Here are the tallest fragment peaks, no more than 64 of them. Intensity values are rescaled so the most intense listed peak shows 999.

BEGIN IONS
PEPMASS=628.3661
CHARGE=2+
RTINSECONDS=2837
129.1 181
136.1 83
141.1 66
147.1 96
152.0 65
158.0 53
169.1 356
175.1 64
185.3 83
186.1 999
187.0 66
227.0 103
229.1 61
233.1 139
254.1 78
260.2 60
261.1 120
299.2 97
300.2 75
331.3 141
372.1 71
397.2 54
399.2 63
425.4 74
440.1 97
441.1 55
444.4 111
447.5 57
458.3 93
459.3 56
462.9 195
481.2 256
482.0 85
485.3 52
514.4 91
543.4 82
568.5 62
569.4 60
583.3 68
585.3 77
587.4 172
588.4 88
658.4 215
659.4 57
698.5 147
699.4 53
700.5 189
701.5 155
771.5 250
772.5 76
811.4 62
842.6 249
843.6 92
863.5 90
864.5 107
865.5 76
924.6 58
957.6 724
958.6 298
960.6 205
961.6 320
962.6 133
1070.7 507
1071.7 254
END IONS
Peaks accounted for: 147.1 is y1, 260.2 is y2, 331.3 is y3, 444.4 is y4, 543.4 is y5, 658.4 is y6, 771.5 is y7, 842.6 is y8, 957.6 is y9, 1070.7 is y10, 186.1 is b2, 299.2 is b3, 485.3 is b5, 129.1 is y1-H2O, 169.1 is b2-NH3, 397.2 is b4-NH3, 158.0 is a2, 659.4 is y6+i, 772.5 is y7+i, 843.6 is y8+i, 958.6 is y9+i, 1071.7 is y10+i
Peptide call: GQIDALDVIALK 0.99
Modifications: none
Chemical formula: C56H98N14O18
Monoisotopic mass: 1254.7184 Da
Matched intensity: 54%
Bonds covered: 10 of 11
Taxon: Ruminiclostridium cellulolyticum
Order not fixed by the main ion series: G1-Q2

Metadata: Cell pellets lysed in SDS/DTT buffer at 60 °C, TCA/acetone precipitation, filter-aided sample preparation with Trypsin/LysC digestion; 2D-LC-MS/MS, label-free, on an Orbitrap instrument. Conditions of this sample: organism: Ruminiclostridium cellulolyticum + Desulfovibrio vulgaris + Methanospirillum hungatei + Methanosaeta concilii; strain: H10 + Hildenborough + JF-1 + GP6; material: cells (quad-culture cell pellet); medium: modified VM medium with 10 g/L cellulose. Peptides were produced with trypsin as the protease. Run on LTQ Orbitrap Elite, fragmented with HCD. Fragment tolerance: 0.5 m/z.